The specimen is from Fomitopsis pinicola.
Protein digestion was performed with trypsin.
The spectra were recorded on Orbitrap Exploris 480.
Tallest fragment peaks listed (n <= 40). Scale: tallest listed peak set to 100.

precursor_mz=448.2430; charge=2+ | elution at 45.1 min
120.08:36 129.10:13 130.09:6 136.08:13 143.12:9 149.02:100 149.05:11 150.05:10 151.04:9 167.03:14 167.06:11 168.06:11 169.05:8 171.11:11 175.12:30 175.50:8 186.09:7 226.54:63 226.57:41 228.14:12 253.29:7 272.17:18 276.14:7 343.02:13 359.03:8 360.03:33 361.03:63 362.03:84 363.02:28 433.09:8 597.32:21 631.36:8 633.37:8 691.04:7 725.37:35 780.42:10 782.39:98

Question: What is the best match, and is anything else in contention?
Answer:
#1 IGGAFFQR, 0.98

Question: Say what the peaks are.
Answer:
imm. F: 120.08
a2: 143.12
b2: 171.11
y1: 175.12
int. GGA: 186.09
b3: 228.14
int. GAF: 276.14
y4: 597.32
y6: 725.37
y7: 782.39